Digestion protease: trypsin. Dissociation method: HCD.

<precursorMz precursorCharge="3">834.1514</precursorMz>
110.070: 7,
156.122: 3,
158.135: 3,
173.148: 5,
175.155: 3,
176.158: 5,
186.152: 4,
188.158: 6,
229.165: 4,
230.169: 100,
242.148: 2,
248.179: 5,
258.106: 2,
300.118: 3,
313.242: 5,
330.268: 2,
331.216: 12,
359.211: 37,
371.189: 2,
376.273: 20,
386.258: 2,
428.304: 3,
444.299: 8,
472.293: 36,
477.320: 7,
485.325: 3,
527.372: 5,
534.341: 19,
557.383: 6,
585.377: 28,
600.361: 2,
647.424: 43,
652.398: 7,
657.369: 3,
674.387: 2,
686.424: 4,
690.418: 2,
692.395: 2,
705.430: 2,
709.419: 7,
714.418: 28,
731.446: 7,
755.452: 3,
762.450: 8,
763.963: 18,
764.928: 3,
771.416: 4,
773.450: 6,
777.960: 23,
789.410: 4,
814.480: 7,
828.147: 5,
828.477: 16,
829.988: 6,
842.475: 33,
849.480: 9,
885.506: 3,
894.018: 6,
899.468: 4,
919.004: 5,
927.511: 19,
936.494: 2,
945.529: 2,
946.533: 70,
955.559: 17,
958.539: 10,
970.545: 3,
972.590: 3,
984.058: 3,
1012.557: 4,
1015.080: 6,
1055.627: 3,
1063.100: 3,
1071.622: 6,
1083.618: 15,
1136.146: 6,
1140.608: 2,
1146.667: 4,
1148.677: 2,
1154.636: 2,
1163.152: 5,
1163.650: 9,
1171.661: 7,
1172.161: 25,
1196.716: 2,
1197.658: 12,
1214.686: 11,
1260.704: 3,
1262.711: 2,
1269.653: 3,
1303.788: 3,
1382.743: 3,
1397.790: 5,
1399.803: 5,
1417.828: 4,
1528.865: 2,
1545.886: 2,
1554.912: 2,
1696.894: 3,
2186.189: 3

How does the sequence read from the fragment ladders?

With a charge of 3+, the precursor at m/z 834.1514 amounts to 2499.432 Da as a neutral molecule.

From a start of water plus a proton (19.018), the y ions read from the C-terminal end:
y1 376.273: +357.255 = K(+229.16)
y2 477.320: +101.047 = T
y3 534.341: +57.021 = G
y4 647.424: +113.083 = L/I
y5 762.450: +115.026 = D
y6 849.480: +87.030 = S
y7 946.533: +97.053 = P
y8 1303.788: +357.255 = K(+229.16)
y9 1417.828: +114.040 = N
y10 1545.886: +128.058 = Q
Whole peptide (MH+) minus the last y ion: 954.55 = a gap, not read here

b series | from N-terminus | start H+ (1.007):
b1 359.211: +358.204 = E with the terminal +229.16
b2 472.293: +113.082 = L/I
b3 585.377: +113.084 = L/I
b4 714.418: +129.041 = E
b5 842.475: +128.057 = Q
b6 955.559: +113.084 = L/I
b7 1083.618: +128.059 = Q
b8 1197.658: +114.040 = N
b9 1554.912: +357.254 = K(+229.16)

Result: [+229.1629]-ELIEQLQNK[+229.1629]PSDLGTK[+229.1629], 2499.452 Da (calculated). These steps cannot tell L from I.

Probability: 99%
Peak assignments: y(1) (376.273), y(2) (477.320), y(3) (534.341), y(4) (647.424), y(5) (762.450), y(6) (849.480), y(7) (946.533), y(8) (1303.788), y(8)++ (652.398), y(9) (1417.828), y(9)++ (709.419), y(10) (1545.886), y(10)++ (773.450), y(11)++ (829.988), y(12)++ (894.018), y(13)++ (958.539), y(14)++ (1015.080), y(15)++ (1071.622), b(1) (359.211), b(2) (472.293), b(3) (585.377), b(4) (714.418), b(5) (842.475), b(6) (955.559), b(7) (1083.618), b(8) (1197.658), b(9) (1554.912), b(9)++ (777.960), b(12)++ (927.511), b(13)++ (984.058), b(15)++ (1063.100), y(10)-NH3 (1528.865), y(10)-NH3++ (764.928), y(12)-NH3++ (885.506), b(12)-NH3++ (919.004), a(1) (331.216), a(2) (444.299), a(3) (557.383), a(4) (686.424), a(5) (814.480), a(7) (1055.627), parent-H2O+++ (828.147), parent-NH3+++ (828.477), int QL (242.148), int EQ (258.106), int PSD (300.118), int IEQ (371.189), int QNK[+229.1629] (600.361), int K[+229.1629]PSD (657.369), tag ion (230.169)